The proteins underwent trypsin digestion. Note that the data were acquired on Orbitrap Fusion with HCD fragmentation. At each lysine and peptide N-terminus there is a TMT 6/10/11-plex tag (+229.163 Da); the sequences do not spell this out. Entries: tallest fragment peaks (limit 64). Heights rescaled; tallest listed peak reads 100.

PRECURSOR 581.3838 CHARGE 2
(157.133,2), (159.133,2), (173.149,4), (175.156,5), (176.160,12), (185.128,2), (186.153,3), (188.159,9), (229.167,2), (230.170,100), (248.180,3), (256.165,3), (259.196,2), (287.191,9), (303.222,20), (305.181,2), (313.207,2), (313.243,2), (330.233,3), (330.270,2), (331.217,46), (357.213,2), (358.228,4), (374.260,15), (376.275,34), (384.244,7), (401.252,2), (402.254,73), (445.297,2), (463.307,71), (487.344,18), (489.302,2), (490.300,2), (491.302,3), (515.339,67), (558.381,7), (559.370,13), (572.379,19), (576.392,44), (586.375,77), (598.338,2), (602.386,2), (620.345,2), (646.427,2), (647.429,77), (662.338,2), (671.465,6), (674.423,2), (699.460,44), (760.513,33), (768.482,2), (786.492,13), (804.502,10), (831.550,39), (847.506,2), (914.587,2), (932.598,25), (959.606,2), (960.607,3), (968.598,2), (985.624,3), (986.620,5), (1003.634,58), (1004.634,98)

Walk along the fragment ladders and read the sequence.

The 2+ precursor at m/z 581.3838 corresponds to a neutral mass of 1160.753 Da.

y series from the C-terminal end, starting value H2O + H+ (19.018):
y1 376.275: +357.257 = K(+229.16)
y2 463.307: +87.032 = S
y3 576.392: +113.085 = L/I
y4 647.429: +71.037 = A
y5 760.513: +113.084 = L/I
y6 831.550: +71.037 = A
From the end of the y ladder to the whole peptide (MH+): 330.21 = T with the terminal +229.16

b ions in order from the N-terminus, measured from a proton (1.007):
b1 331.217: +330.210 = T with the terminal +229.16
b2 402.254: +71.037 = A
b3 515.339: +113.085 = L/I
b4 586.375: +71.036 = A
b5 699.460: +113.085 = L/I
b6 786.492: +87.032 = S
From the final b ion to the whole peptide (MH+ minus water): 357.26 = K(+229.16)

Matched to TAIAISK, 1160.753 Da calc. The masses do not tell L from I, so that choice is not read from the ladders.

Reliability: almost certain
Assigned peaks: internal-AI-CO (157.133); internal-AI (185.128); cleaved tag (230.170); internal-AIA (256.165); a1 (303.222); b1 (331.217); a2 (374.260); y1 (376.275); b2-H2O (384.244); b2 (402.254); y2-H2O (445.297); y2 (463.307); a3 (487.344); b3 (515.339); y3-H2O (558.381); y3-NH3 (559.370); p-H2O^2 (572.379); y3 (576.392); b4 (586.375); y4 (647.429); a5 (671.465); b5 (699.460); y5 (760.513); b6-H2O (768.482); b6 (786.492); y6 (831.550)